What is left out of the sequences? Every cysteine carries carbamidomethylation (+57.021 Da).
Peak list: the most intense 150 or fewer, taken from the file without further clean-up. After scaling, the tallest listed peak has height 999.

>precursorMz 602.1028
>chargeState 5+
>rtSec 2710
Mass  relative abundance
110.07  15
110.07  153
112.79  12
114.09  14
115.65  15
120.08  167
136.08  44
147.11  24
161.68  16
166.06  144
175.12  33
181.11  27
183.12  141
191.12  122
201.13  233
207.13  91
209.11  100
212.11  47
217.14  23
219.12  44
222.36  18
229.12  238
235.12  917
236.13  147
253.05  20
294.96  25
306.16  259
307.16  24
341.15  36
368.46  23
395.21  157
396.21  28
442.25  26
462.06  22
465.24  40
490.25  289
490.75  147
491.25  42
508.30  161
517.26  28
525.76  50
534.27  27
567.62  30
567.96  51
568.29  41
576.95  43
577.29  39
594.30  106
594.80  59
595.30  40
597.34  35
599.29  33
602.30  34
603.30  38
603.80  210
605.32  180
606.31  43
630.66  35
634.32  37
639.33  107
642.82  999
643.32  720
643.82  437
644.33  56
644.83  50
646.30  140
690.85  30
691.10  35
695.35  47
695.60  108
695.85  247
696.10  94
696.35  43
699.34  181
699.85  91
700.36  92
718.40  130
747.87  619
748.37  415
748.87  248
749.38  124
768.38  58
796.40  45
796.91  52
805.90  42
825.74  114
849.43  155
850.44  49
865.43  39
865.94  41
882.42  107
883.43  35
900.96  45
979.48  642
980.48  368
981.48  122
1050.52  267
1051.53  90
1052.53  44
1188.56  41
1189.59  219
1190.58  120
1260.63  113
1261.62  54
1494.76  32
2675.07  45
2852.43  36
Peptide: EDCITRLIHLN[+0.9840]KIDPHAPNEMLYGR
Confidence in the match: likely, 65%
Other possibilities: EDCITRLIHLNKIDPHAPNEMLYGR via the M+1 peak (long shot, 25%)
From protein: Glutathione S-transferase LANCL1 (LANCL1, O43813) | Species: Homo sapiens | Observed mass: 3005.478 Da
Fragment assignments (best match): Imm-H 110.07, Imm-Y 136.08, y1 175.12, int PHA 306.16, int PHA 13C 307.16, int PNE 341.15, y3 395.21, y3 13C 396.21, y8^2+ 490.25, y8^2+ 13C 490.75, y8^2+ 13C2 491.25, y4 508.30, int PHAPN 517.26, y9^2+ 525.76, y10^2+ 594.30, y10^2+ 13C 594.80, y10^2+ 13C2 595.30, y5 639.33, y11^2+ 642.82, y11^2+ 13C 643.32, y11^2+ 13C2 643.82, y11^2+ 13C3 644.33, int PHAPNE 646.30, y13-H2O^2+ 747.87, y13-H2O^2+ 13C 748.37, y13-H2O^2+ 13C2 748.87, y13-H2O^2+ 13C3 749.38, y6 768.38, y7 882.42, y7 13C 883.43, y8 979.48, y8 13C 980.48, y8 13C2 981.48, y9 1050.52, y9 13C 1051.53, y9 13C2 1052.53

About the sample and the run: This one is from Homo sapiens. Acquired with HCD fragmentation.